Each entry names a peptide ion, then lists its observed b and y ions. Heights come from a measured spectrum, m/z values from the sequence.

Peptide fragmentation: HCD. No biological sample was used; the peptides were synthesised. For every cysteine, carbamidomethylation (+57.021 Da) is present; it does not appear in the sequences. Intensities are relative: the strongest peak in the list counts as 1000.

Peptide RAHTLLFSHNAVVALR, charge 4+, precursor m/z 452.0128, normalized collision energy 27
[
pic 175.119 intensité 297 (y1)
pic 183.106 intensité 66 (b3++)
pic 233.630 intensité 352 (b4++)
pic 288.203 intensité 76 (y2)
pic 290.172 intensité 315 (b5++)
pic 346.714 intensité 141 (b6++)
pic 355.198 intensité 102 (b9+++)
pic 359.240 intensité 341 (y3)
pic 365.204 intensité 313 (b3)
pic 393.212 intensité 565 (b10+++)
pic 416.891 intensité 671 (b11+++)
pic 440.262 intensité 148 (y8++)
pic 458.309 intensité 1000 (y4)
pic 463.764 intensité 72 (b8++)
pic 466.252 intensité 219 (b4)
pic 483.778 intensité 164 (y9++)
pic 532.293 intensité 90 (b9++)
pic 557.312 intensité 409 (y10++)
pic 557.377 intensité 624 (y5)
pic 579.336 intensité 162 (b5)
pic 589.315 intensité 101 (b10++)
pic 613.854 intensité 621 (y11++)
pic 624.833 intensité 219 (b11++)
pic 628.414 intensité 334 (y6)
pic 670.396 intensité 115 (y12++)
pic 674.368 intensité 79 (b12++)
pic 742.457 intensité 258 (y7)
pic 966.548 intensité 72 (y9)
]

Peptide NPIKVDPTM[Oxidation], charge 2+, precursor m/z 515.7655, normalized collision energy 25
[
pic 166.053 intensité 998 (y1)
pic 212.103 intensité 99 (b2)
pic 267.101 intensité 114 (y2)
pic 325.187 intensité 192 (b3)
pic 334.192 intensité 3 (b6++)
pic 364.154 intensité 469 (y3)
pic 382.719 intensité 18 (b7++)
pic 410.218 intensité 32 (y7++)
pic 433.243 intensité 58 (b8++)
pic 453.282 intensité 51 (b4)
pic 458.744 intensité 1000 (y8++)
pic 479.181 intensité 188 (y4)
pic 552.350 intensité 83 (b5)
pic 578.249 intensité 101 (y5)
pic 667.377 intensité 209 (b6)
pic 706.344 intensité 319 (y6)
pic 764.430 intensité 33 (b7)
pic 819.428 intensité 222 (y7)
pic 865.478 intensité 257 (b8)
pic 916.481 intensité 42 (y8)
]

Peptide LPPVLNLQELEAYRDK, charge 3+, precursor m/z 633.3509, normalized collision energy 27
[
pic 147.113 intensité 21 (y1)
pic 211.144 intensité 209 (b2)
pic 262.140 intensité 6 (y2)
pic 308.197 intensité 8 (b3)
pic 326.674 intensité 5 (y5++)
pic 407.265 intensité 14 (b4)
pic 418.241 intensité 9 (y3)
pic 447.738 intensité 10 (y7++)
pic 512.259 intensité 7 (y8++)
pic 576.288 intensité 9 (y9++)
pic 581.304 intensité 19 (y4)
pic 634.392 intensité 19 (b6)
pic 652.341 intensité 39 (y5)
pic 689.852 intensité 26 (y11++)
pic 746.394 intensité 90 (y12++)
pic 781.384 intensité 52 (y6)
pic 795.928 intensité 32 (y13++)
pic 818.956 intensité 12 (b14++)
pic 844.454 intensité 1000 (y14++)
pic 892.981 intensité 72 (y15++)
pic 894.468 intensité 44 (y7)
pic 1004.578 intensité 8 (b9)
pic 1023.511 intensité 51 (y8)
pic 1151.569 intensité 24 (y9)
pic 1264.653 intensité 7 (y10)
pic 1378.696 intensité 7 (y11)
]

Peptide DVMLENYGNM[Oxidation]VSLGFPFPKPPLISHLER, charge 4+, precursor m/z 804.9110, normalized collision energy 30
[
pic 175.119 intensité 231 (y1)
pic 215.103 intensité 782 (b2)
pic 346.143 intensité 588 (b3)
pic 417.246 intensité 40 (y3)
pic 459.227 intensité 199 (b4)
pic 482.782 intensité 72 (y8++)
pic 510.965 intensité 57 (y13+++)
pic 531.309 intensité 1000 (y9++)
pic 554.305 intensité 39 (y4)
pic 588.270 intensité 108 (b5)
pic 595.356 intensité 75 (y10++)
pic 641.337 intensité 131 (y5)
pic 643.883 intensité 329 (y11++)
pic 702.313 intensité 66 (b6)
pic 717.417 intensité 149 (y12++)
pic 754.421 intensité 82 (y6)
pic 765.943 intensité 678 (y13++)
pic 839.110 intensité 62 (y22+++)
pic 839.477 intensité 210 (y14++)
pic 865.376 intensité 102 (b7)
pic 867.988 intensité 571 (y15++)
pic 924.530 intensité 282 (y16++)
pic 964.557 intensité 193 (y8)
pic 968.046 intensité 782 (y17++)
pic 1017.580 intensité 267 (y18++)
pic 1061.610 intensité 937 (y9)
pic 1148.120 intensité 45 (y20++)
pic 1176.630 intensité 66 (y21++)
pic 1286.758 intensité 284 (y11)
pic 1433.826 intensité 48 (y12)
pic 1530.879 intensité 95 (y13)
]

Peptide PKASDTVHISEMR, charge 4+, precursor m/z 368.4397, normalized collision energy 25
[
pic 175.119 intensité 495 (y1)
pic 226.155 intensité 104 (b2)
pic 250.129 intensité 112 (b5++)
pic 279.480 intensité 134 (b8+++)
pic 297.192 intensité 53 (b3)
pic 306.159 intensité 328 (y2)
pic 318.163 intensité 88 (y5++)
pic 324.836 intensité 45 (y8+++)
pic 346.186 intensité 48 (b10+++)
pic 350.187 intensité 55 (b7++)
pic 384.224 intensité 68 (b4)
pic 386.692 intensité 352 (y6++)
pic 418.717 intensité 400 (b8++)
pic 435.202 intensité 192 (y3)
pic 436.226 intensité 180 (y7++)
pic 458.566 intensité 66 (y12+++)
pic 486.750 intensité 101 (y8++)
pic 499.251 intensité 44 (b5)
pic 518.775 intensité 65 (b10++)
pic 522.234 intensité 1000 (y4)
pic 544.264 intensité 49 (y9++)
pic 623.298 intensité 65 (y11++)
pic 635.318 intensité 276 (y5)
pic 699.367 intensité 172 (b7)
pic 772.377 intensité 69 (y6)
]

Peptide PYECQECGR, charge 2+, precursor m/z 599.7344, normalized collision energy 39
[
pic 175.119 intensité 386 (y1)
pic 261.123 intensité 553 (b2)
pic 390.166 intensité 356 (b3)
pic 392.171 intensité 363 (y3)
pic 521.214 intensité 197 (y4)
pic 649.272 intensité 266 (y5)
pic 809.303 intensité 543 (y6)
pic 938.345 intensité 1000 (y7)
pic 1101.409 intensité 750 (y8)
]